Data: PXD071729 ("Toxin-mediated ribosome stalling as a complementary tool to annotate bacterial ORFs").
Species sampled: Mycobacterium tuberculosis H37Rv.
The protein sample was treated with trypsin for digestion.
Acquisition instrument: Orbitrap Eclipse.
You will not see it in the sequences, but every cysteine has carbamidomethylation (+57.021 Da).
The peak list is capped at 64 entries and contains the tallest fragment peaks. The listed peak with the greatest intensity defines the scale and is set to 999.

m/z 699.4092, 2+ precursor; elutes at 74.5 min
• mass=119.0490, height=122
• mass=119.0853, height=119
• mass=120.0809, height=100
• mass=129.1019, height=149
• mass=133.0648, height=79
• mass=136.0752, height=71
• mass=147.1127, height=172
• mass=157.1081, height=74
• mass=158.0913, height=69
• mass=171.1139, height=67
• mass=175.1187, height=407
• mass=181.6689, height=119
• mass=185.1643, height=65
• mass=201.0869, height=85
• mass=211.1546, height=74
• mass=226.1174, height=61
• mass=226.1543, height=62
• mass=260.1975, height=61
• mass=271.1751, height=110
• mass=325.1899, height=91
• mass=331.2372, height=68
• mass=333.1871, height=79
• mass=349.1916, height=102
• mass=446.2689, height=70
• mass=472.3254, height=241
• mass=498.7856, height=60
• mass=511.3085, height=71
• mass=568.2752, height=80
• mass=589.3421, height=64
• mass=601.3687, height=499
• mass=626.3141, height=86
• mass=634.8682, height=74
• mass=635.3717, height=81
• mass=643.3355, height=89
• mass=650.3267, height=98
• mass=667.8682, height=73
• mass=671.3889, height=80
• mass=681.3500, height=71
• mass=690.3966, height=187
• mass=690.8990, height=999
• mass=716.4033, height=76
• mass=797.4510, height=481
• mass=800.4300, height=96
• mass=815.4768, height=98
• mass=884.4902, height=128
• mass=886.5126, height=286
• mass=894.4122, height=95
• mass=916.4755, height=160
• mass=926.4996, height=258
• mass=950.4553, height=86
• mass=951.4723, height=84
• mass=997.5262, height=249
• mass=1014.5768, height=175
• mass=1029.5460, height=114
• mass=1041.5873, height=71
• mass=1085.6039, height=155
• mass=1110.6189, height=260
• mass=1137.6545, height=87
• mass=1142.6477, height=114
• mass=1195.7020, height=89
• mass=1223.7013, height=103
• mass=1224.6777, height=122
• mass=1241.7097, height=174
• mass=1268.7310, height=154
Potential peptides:
1. RVLIAEDEALIR	99%
Chemical formula: C61H108N18O19 | Precursor mass error: +0.0 ppm | Intensity explained: 53% | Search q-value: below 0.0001 | From protein: Transcriptional regulatory protein PdtaR (pdtaR, P9WGM3) | Residues: 15-26 | Protein's organism: Mycobacterium tuberculosis | Observed mass: 1396.804 Da | Order not shown by the fragments: A5-E6
Identified fragments: y(1) = 175.1187, y(4) = 472.3254, y(5) = 601.3687, y(6) = 716.4033, y(8) = 916.4755, y(9) = 1029.5460, y(10) = 1142.6477, y(11) = 1241.7097, b(7) = 797.4510, b(8) = 926.4996, b(9) = 997.5262, b(10) = 1110.6189, b(11) = 1223.7013, y(1)-H2O = 157.1081, y(1)-NH3 = 158.0913, y(2)-NH3 = 271.1751, y(11)-NH3 = 1224.6777, a(11) = 1195.7020, prec-H2O^2 = 690.3966, prec-NH3^2 = 690.8990
Looks chimeric with: EALAQAQQIISAR [z=2] - b(2) = 201.0869, y(3) = 333.1871, y(7) = 815.4768, y(8) = 886.5126, y(9) = 1014.5768, y(10) = 1085.6039